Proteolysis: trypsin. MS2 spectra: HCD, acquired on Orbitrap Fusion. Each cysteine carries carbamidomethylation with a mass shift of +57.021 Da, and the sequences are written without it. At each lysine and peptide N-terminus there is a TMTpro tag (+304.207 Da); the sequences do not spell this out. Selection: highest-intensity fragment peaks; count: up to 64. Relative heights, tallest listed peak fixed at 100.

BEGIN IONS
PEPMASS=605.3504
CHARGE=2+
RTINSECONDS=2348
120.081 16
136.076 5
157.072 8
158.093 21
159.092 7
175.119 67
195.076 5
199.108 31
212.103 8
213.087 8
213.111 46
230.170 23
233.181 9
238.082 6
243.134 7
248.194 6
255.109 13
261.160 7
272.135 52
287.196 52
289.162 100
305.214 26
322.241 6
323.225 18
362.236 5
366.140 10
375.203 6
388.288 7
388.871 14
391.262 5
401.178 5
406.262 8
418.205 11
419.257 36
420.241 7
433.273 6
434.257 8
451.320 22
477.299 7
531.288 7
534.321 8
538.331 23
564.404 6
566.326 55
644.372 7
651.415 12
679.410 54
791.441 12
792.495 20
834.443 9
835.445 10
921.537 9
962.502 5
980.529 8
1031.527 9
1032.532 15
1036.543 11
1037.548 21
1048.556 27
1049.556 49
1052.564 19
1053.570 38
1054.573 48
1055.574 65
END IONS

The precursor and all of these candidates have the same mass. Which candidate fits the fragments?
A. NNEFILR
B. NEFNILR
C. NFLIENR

Answer: C

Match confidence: 0.99
Marked peaks: 175.119 [y1] | 289.162 [y2] | 418.205 [y3] | 531.288 [y4] | 644.372 [y5] | 791.441 [y6] | 419.257 [b1] | 566.326 [b2] | 679.410 [b3] | 792.495 [b4] | 921.537 [b5] | 158.093 [y1-NH3] | 272.135 [y2-NH3] | 401.178 [y3-NH3] | 391.262 [a1] | 538.331 [a2] | 651.415 [a3] | 243.134 [internal IE] | 261.160 [internal FL] | 120.081 [Imm-F] | 305.214 [intact tag]